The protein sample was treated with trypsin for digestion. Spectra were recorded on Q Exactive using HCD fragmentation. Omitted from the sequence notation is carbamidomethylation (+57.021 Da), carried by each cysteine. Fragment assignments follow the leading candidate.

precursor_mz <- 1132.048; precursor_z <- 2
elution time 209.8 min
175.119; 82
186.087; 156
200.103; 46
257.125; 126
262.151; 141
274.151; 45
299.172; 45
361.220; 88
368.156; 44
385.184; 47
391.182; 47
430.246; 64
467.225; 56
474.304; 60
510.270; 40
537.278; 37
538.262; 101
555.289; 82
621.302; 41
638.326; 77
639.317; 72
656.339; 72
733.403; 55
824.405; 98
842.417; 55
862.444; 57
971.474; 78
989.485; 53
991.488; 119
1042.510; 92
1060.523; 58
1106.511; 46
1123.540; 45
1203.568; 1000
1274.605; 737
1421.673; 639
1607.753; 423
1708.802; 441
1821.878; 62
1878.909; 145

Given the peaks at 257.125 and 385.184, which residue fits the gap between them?
Gap 128.059: glutamine (Q), residue mass 128.059.

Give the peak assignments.
175.119: y_1 +R, 262.151: y_2 +S, 361.220: y_3 +V, 474.304: y_4 +L, 733.403: y_6 +QM, 862.444: y_7 +E, 991.488: y_8 +E, 1106.511: y_9 +D, 1203.568: y_10 +P, 1274.605: y_11 +A, 1421.673: y_12 +F, 1607.753: y_13 +W, 1708.802: y_14 +T, 1821.878: y_15 +L, 1878.909: y_16 +G, 186.087: b_2 +GQ, 257.125: b_3 +A, 385.184: b_4 +Q, 555.289: b_6 +GL, 656.339: b_7 +T, 842.417: b_8 +W, 989.485: b_9 +F, 1060.523: b_10 +A, 368.156: b_4-NH3, 537.278: b_6-H2O, 538.262: b_6-NH3, 638.326: b_7-H2O, 824.405: b_8-H2O, 971.474: b_9-H2O, 1042.510: b_10-H2O, 1123.540: precursor-NH3(2+), 200.103: int(QA), 299.172: int(QGL)

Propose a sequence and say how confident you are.
GQAQGLTWFAPDEEQMLVSR
Confidence: 0.99

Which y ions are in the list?
y1, y2, y3, y4, y6, y7, y8, y9, y10, y11, y12, y13, y14, y15 and y16.